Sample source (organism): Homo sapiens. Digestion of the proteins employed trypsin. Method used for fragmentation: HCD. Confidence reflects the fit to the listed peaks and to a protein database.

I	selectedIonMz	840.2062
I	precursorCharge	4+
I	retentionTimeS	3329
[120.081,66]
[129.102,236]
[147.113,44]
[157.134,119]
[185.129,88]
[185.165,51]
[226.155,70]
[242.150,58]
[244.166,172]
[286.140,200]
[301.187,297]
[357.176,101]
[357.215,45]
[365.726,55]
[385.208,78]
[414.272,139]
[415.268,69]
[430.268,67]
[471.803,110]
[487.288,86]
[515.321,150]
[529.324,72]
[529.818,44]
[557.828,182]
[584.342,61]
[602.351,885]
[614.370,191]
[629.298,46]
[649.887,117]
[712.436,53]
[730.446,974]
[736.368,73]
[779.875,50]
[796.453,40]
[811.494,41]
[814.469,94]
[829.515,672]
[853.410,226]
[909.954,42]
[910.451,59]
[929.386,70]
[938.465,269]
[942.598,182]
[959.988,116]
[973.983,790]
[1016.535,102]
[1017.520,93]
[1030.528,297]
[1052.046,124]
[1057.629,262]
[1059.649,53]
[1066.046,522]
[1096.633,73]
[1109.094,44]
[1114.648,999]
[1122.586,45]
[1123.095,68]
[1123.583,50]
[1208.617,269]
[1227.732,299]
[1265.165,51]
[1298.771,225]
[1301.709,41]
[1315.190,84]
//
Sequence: AGADEERAETARLTSFIGAIAIGDLVKSTLGPK [secure, 99%]
PTMs: none
Formula: C146H245N41O49
Calculated monoisotopic mass: 3356.7940 Da
Mass error: +0.5 ppm
Bonds covered: 20 of 32
Source protein: T-complex protein 1 subunit beta (CCT2, P78371)
Taxon: Homo sapiens
Observed mass: 3356.796 Da
Order taken from the database: A1-R12, L13-T14
What each peak is: 120.081: immonium F; 129.102: y1-H2O; 147.113: y1; 157.134: AI-CO internal; 185.129: AI internal; 226.155: y2-H2O; 242.150: IGA internal; 244.166: y2; 286.140: IGD internal; 301.187: y3; 357.176: AIGD internal; 357.215: y7-NH3²⁺; 365.726: y7²⁺; 385.208: GDLV internal; 414.272: y4; 430.268: KSTL internal; 471.803: y9²⁺; 515.321: y5; 557.828: y11²⁺; 584.342: y6-H2O; 602.351: y6; 614.370: y12²⁺; 629.298: b12²⁺; 649.887: y13²⁺; 712.436: y7-H2O; 730.446: y7; 736.368: b14²⁺; 779.875: b15²⁺; 829.515: y8; 853.410: b16²⁺; 909.954: b17²⁺; 910.451: b17²⁺ 13C; 938.465: b18²⁺; 942.598: y9; 973.983: b19²⁺; 1030.528: b20²⁺; 1057.629: y10; 1066.046: b21²⁺; 1096.633: y11-H2O; 1114.648: y11; 1122.586: b22²⁺; 1123.095: b22²⁺ 13C; 1208.617: b24²⁺; 1227.732: y12; 1298.771: y13